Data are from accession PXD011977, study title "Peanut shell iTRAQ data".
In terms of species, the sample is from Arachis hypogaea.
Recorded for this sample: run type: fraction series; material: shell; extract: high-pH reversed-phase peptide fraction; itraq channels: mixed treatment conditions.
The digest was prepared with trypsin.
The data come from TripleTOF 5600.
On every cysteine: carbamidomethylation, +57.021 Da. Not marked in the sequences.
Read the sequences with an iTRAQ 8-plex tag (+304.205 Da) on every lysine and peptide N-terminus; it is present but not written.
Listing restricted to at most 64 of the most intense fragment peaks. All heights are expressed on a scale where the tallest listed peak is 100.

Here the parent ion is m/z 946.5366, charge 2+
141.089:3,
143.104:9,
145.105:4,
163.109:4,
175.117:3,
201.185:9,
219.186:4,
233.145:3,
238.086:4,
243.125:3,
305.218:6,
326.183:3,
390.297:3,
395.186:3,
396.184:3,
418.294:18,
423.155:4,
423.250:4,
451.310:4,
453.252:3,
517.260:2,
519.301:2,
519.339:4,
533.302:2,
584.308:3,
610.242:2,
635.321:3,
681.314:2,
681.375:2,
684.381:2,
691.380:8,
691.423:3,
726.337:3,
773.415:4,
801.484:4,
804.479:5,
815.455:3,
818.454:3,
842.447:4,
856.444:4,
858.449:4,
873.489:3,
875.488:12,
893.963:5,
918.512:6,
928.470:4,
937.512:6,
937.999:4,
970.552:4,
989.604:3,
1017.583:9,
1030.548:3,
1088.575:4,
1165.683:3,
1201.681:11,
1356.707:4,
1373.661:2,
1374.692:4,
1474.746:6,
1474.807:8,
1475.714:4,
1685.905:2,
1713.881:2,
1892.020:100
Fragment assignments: y1 +R 175.117, y10 1088.575, y11 +L 1201.681, y14 +TGD 1474.746, b1 +L 418.294, b2 +T 519.339, b4 +GD 691.380, b5 +L 804.479, b6 +N 918.512, b7 +V 1017.583, y8-NH3 858.449, y13-NH3 1356.707, a1 390.297, parent-H2O²⁺ 937.512, parent-NH3²⁺ 937.999
Rank 1: LTGDLNVPAGQVTFR (99%)
Modifications: only the fixed ones
Chemical formula: C77[13C]7H138N23[15N]O25
Theoretical neutral mass: 1891.0470 Da
Precursor mass error: +6.1 ppm
Explained intensity: 25%
Bonds covered: 7 of 14
Precursor neutral mass: 1891.059 Da